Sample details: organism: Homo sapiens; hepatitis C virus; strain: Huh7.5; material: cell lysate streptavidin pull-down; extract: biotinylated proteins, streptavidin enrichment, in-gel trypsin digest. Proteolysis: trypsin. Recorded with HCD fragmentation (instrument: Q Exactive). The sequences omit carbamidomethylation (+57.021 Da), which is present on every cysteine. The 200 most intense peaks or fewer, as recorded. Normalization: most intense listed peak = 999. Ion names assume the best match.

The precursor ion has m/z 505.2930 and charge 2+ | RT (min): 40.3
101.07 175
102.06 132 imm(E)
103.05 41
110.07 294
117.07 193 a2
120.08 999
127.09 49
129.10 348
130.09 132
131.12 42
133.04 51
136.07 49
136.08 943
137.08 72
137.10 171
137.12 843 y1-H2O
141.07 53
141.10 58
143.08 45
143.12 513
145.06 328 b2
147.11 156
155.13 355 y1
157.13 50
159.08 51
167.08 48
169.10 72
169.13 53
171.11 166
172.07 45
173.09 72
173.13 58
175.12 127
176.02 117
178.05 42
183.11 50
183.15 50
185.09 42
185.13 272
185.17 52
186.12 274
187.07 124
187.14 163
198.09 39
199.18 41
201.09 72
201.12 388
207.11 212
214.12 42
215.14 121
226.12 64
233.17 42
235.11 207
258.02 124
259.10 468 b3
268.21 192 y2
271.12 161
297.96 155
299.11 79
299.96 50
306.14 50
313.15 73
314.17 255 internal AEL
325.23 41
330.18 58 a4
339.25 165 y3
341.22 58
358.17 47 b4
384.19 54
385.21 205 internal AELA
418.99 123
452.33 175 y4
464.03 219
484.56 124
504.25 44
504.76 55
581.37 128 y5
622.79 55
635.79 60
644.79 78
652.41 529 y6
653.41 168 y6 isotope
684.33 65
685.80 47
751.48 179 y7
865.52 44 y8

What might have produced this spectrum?
SGNVAELALK(+8.01) [confident, 99%]

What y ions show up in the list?
y1, y2, y3, y4, y5, y6, y7 and y8.

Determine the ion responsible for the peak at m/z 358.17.
That peak, m/z 358.17, is b4: the first 4 residues (SGNV), charge 1+.

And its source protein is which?
Nuclear autoantigenic sperm protein (NASP, P49321, Homo sapiens), residues 662 to 671.

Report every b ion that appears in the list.
b2, b3 and b4.